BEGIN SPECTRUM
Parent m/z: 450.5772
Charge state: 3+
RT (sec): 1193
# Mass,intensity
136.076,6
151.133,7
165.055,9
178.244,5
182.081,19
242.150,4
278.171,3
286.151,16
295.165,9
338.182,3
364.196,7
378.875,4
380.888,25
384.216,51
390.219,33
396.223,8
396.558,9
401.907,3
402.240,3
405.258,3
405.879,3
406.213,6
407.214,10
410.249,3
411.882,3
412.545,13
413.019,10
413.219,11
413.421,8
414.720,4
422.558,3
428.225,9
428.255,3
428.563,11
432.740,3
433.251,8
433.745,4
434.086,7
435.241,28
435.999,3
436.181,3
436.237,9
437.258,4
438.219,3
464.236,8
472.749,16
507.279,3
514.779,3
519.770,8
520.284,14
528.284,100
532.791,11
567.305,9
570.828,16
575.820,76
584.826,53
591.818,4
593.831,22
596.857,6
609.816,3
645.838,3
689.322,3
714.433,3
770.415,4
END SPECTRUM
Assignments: 136.076: immonium Y; 182.081: y1; 278.171: b4++; 286.151: b2; 295.165: y2; 407.214: b6++; 464.236: b7++; 519.770: b8-NH3++; 528.284: b8++; 532.791: y8++; 575.820: b9-H2O++; 584.826: b9++
Rank 1: REIREENKLY (0.99)
PTMs: none; Mass error: -0.1 ppm; Intensity explained: 42%; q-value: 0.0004; Protein: Abnormal spindle-like microcephaly-associated protein (ASPM, Q8IZT6); Organism: Homo sapiens; Neutral mass: 1348.710 Da; Order not fixed by the main ion series: R1-E2, I3-R4

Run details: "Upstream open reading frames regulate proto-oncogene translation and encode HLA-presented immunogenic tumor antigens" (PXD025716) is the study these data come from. Sample species: Homo sapiens. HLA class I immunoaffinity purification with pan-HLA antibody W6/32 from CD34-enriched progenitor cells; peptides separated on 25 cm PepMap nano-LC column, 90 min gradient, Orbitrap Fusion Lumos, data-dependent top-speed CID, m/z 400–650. The sample: material: CD34-enriched hematopoietic progenitor cells from mobilized blood; clinical group: benign (no hematological malignancy); extract: HLA class I peptides (W6/32 immunoaffinity); method: nano-LC-MS/MS, Orbitrap Fusion Lumos, CID, positive. The workflow contained no protease digestion step. Dissociation method: CID.